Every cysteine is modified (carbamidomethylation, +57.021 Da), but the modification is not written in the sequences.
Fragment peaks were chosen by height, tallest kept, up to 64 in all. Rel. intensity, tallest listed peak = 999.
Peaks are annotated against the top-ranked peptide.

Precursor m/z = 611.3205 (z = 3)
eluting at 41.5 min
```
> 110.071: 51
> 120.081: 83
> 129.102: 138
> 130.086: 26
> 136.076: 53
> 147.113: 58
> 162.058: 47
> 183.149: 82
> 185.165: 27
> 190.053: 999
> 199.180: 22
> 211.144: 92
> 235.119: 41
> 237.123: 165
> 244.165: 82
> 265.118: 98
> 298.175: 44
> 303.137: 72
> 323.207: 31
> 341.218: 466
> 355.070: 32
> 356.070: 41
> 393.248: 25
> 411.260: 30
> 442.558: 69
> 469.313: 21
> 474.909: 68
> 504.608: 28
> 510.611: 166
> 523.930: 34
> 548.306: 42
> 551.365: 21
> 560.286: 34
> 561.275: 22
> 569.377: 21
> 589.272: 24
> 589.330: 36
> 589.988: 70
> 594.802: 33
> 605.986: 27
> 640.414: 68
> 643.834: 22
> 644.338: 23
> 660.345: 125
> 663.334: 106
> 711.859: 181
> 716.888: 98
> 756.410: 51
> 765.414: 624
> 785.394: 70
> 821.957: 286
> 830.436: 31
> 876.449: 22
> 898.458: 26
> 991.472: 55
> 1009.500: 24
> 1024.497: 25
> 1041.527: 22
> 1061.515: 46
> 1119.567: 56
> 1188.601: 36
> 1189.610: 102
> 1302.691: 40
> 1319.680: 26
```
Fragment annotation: 147.113 (y1), 244.165 (y2), 341.218 (y3), 469.313 (y4), 876.449 (y7), 991.472 (y8), 1119.567 (y9), 560.286 (y9 2+), 1319.680 (y11), 660.345 (y11 2+), 716.888 (y12 2+), 765.414 (y13 2+), 510.611 (y13 3+), 821.957 (y14 2+), 548.306 (y14 3+), 190.053 (b1), 303.137 (b2), 129.102 (y1-H2O), 130.086 (y1-NH3), 323.207 (y3-H2O), 756.410 (y13-H2O 2+), 162.058 (a1), 589.988 (prec-CH4SO 3+), 183.149 (internal LP-CO), 211.144 (internal LP), 298.175 (internal PLS), 411.260 (internal LPLS), 136.076 (Y immonium)
Proposed peptides:
#1 (+42.01)-M(+15.99)LPLSIKDDEYKPPK	firm
Modified residues: acetylation on the N-terminus and oxidation on M1; Calculated monoisotopic mass: 1830.9437 Da; Mass error: -2.2 ppm; Intensity explained: 69%; Bond coverage: 11 of 14; Protein's organism: Homo sapiens; Observed mass: 1830.940 Da

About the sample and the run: The sample material stems from Homo sapiens. Conditions of this sample: clinical group: histologically normal; time: fetal; material: placenta; extract: SDS-PAGE gel protein fractionation; method: gel fractionation, LTQ Orbitrap Velos; fraction: 15. Digested with trypsin. MS2 fragmentation method: HCD.